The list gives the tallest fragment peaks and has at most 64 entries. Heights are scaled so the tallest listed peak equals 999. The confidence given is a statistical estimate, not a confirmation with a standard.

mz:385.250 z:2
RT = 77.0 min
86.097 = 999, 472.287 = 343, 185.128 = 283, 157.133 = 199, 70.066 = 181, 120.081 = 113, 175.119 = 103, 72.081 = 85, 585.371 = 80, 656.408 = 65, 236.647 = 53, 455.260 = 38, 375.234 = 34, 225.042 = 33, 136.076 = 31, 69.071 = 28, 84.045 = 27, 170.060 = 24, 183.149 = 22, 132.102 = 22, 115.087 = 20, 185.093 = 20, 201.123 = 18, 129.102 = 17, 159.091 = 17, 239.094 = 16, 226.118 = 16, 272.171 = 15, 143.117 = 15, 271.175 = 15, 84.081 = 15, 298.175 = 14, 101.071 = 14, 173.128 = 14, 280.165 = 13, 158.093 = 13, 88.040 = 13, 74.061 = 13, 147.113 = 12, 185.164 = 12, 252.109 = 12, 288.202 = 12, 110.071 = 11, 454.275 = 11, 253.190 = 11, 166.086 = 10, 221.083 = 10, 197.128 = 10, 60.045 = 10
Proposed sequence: LALPVTR [uncertain] / IAIPVTR [uncertain]
Leucine and isoleucine cannot be told apart here.
Matched peaks, taking the likeliest candidate: imm. P 70.066, imm. V 72.081, imm. T 74.061, imm. L/I 86.097, a2 157.133, y1-NH3 158.093, VT-CO internal 173.128, y1 175.119, b2 185.128, PV internal 197.128, VT internal 201.123, y4++ 236.647, PVT-H2O internal 280.165, PVT internal 298.175, y3 375.234, y4-H2O 454.275, y4-NH3 455.260, y4 472.287, y5 585.371, y6 656.408

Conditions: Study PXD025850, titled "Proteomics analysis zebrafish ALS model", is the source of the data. The sample was sourced from Danio rerio. Proteomics of 6 day old zebrafish larvae comparing a stable C9orf72 knockdown line (C9-miR, synthetic miRNA) with wild-type siblings. The study asks how reduced C9orf72 function alters the larval proteome in an ALS/FTD model. Proteins were subjected to digestion with trypsin. Instrument = Q Exactive.